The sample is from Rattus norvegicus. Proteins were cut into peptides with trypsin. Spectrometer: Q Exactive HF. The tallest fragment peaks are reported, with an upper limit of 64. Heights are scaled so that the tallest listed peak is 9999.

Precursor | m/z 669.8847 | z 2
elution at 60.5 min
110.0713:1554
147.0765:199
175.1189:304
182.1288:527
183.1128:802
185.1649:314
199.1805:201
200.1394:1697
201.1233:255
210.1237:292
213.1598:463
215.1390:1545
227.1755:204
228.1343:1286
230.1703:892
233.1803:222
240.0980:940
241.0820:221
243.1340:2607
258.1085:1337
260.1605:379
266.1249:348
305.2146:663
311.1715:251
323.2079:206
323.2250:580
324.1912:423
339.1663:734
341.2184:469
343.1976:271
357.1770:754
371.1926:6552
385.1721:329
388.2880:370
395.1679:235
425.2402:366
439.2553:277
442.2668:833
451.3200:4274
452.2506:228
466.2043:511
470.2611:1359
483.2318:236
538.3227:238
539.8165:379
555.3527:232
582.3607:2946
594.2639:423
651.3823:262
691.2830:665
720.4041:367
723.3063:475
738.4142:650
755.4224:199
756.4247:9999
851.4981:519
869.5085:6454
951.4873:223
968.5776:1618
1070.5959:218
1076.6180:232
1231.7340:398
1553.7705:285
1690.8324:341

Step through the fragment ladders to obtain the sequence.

Given a precursor m/z of 669.8847 and a charge of 2+, the neutral mass equals 1337.755 Da.

Stepping through the y ions from the C-terminus, beginning from water plus a proton (19.018):
y1 451.3200: +432.3022 = K(+304.21)
y2 582.3607: +131.0407 = M
y4 756.4247: +174.0640 = maybe S + S
y5 869.5085: +113.0838 = L/I
y6 968.5776: +99.0691 = V
From the last y ion up to MH+: 370.18 = residues not identified by this step

Starting from a proton (1.007), the b series reads from the N-terminus:
b2 243.1340: +242.1267 = a gap consistent with E + L/I
b3 371.1926: +128.0586 = Q
b4 470.2611: +99.0685 = V

These singly charged ions give only part of the sequence: [242.1267]QVL[174.0640]MK[TMTpro]. Mass does not tell L from I, so L stands for either.

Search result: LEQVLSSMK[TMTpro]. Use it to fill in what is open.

The gap of 242.1267 is LE, calculated 242.127.
The gap of 174.0640 is SS, calculated 174.064.
Its calculated mass is 1337.755 Da, and the precursor gives 1337.755.

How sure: almost certain, 99%
Identified fragments: {"y1": 451.3200, "y2": 582.3607, "y4": 756.4247, "y5": 869.5085, "y6": 968.5776, "b2": 243.1340, "b3": 371.1926, "b4": 470.2611, "y3-H2O": 651.3823, "y4-H2O": 738.4142, "y5-H2O": 851.4981, "y7-H2O(2+)": 539.8165, "b4-H2O": 452.2506, "a2": 215.1390, "a3": 343.1976, "a4": 442.2668, "int LS-H2O": 183.1128, "int VL-CO": 185.1649, "int QV-CO": 200.1394, "int LS": 201.1233, "int VL": 213.1598, "int QV": 228.1343, "int EQ-H2O": 240.0980, "int EQ": 258.1085, "int EQV-H2O": 339.1663, "int QVL": 341.2184, "int EQV": 357.1770, "whole tag": 305.2146}